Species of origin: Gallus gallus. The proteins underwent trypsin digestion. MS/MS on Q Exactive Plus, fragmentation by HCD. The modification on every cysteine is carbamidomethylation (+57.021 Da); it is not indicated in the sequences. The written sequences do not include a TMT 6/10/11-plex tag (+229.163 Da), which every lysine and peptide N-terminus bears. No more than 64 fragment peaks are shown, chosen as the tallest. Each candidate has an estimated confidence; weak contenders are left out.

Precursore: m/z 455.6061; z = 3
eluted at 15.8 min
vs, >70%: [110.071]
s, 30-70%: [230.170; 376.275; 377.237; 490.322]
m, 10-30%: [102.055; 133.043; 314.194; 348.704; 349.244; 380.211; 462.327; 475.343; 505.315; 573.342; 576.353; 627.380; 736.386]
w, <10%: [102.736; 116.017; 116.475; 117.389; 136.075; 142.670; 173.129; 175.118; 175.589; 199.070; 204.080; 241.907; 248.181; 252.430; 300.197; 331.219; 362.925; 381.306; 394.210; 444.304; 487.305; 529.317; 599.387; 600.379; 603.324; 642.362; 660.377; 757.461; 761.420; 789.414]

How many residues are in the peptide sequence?
Residue count: 8.

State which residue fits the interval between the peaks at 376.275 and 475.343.
The distance between the peaks is 99.068, which fits the residue mass of valine (V), 99.068.

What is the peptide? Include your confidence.
TIESETVK
Confidence: high, 99%

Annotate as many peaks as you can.
102.055 is E immonium, 230.170 is tag ion, 331.219 is b1, 376.275 is y1, 444.304 is b2, 475.343 is y2, 573.342 is b3, 642.362 is b4-H2O, 660.377 is b4, 761.420 is a5, 789.414 is b5

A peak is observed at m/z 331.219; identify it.
At m/z 331.219: b1, corresponding to the first residue (T), charge 1+.

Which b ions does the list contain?
b1, b2, b3, b4 and b5.

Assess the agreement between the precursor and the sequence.
Theoretical m/z = 455.6061, thus error = 0.0 ppm.

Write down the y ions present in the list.
y1 and y2.